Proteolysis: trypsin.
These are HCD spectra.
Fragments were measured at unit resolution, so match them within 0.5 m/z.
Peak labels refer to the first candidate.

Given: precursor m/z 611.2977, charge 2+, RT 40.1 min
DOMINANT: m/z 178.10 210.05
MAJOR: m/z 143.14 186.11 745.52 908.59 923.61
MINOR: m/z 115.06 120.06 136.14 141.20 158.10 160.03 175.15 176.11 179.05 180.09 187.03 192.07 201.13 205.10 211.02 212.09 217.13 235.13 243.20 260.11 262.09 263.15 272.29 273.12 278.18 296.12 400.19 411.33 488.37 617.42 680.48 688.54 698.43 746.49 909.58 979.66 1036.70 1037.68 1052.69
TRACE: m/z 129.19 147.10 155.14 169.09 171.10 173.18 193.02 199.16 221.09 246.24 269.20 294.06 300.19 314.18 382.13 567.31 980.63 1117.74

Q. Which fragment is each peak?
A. y1 (175.15); y4 (488.37); y5 (617.42); y6 (688.54); y7 (745.52); y8 (908.59); y9 (979.66); y10 (1036.70); b2 (186.11); b3 (243.20); b4 (314.18); b2-NH3 (169.09); b4-H2O (296.12); a2 or y1-NH3 (158.10); Imm-Y (136.14); y7 isotope (746.49); y8 isotope (909.58); y9 isotope (980.63); y10 isotope (1037.68)

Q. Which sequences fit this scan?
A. NAGAYGAEALER
Confidence in the match: confident

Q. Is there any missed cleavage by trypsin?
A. Missed cleavages: none.

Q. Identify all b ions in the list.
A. b2, b3 and b4.

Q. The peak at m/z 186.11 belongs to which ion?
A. The signal at m/z 186.11 corresponds to b2, namely the first 2 residues (NA), charge 1+.

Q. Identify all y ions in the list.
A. y1, y4, y5, y6, y7, y8, y9 and y10.